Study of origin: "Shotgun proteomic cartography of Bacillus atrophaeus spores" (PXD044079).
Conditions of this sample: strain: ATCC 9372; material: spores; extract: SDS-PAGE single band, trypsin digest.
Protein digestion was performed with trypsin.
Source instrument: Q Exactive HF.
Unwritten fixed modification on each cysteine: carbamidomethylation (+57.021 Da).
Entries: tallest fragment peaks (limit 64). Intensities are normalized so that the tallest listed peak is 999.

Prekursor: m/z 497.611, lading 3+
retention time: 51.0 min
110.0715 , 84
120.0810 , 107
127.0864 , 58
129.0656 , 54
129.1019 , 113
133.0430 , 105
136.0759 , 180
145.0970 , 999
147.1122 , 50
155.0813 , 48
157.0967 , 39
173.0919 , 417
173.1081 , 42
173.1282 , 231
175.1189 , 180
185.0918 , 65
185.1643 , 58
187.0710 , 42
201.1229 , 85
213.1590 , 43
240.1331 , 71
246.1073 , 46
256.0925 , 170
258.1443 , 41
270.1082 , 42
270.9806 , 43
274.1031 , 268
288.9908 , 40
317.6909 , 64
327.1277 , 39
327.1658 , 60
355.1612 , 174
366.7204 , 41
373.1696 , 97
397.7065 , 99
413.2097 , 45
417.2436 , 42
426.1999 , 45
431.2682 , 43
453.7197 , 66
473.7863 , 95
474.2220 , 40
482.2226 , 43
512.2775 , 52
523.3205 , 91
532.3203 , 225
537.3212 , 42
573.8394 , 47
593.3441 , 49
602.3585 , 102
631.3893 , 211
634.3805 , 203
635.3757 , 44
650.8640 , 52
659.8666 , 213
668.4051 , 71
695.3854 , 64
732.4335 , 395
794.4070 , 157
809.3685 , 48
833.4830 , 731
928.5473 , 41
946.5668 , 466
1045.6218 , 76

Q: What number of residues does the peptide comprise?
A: Peptide length = 14 residues.

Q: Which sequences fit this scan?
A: {"TADGTVLTTVTQKR": "secure"}

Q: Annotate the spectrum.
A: 145.0970 (a2); 155.0813 (b2-H2O); 173.0919 (b2); 173.1282 (internal-TV-CO); 175.1189 (y1); 185.1643 (internal-VL-CO); 187.0710 (internal-AD); 201.1229 (internal-TV); 213.1590 (internal-VL); 240.1331 (internal-GTV-H2O); 256.0925 (internal-DGT-H2O); 258.1443 (internal-GTV); 270.1082 (b3-H2O); 274.1031 (internal-DGT); 327.1277 (b4-H2O); 366.7204 (y6++); 373.1696 (internal-DGTV); 417.2436 (y7++); 431.2682 (y3); 473.7863 (y8++); 523.3205 (y9++); 532.3203 (y4); 573.8394 (y10++); 593.3441 (y11-H2O++); 602.3585 (y11++); 631.3893 (y5); 650.8640 (y12-H2O++); 659.8666 (y12++); 695.3854 (y13++); 732.4335 (y6); 833.4830 (y7); 928.5473 (y8-H2O); 946.5668 (y8); 1045.6218 (y9)

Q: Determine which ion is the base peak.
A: The peak at m/z 145.0970 is the ion a2, which here means the first 2 residues (TA), charge 1+, minus CO.

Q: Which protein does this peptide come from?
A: GTPase HflX (hflX, A0ABN3Z9Y5), residues 39 to 52.

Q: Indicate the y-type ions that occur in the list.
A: y1, y3, y4, y5, y6, y7, y8, y9, y10, y11, y12 and y13.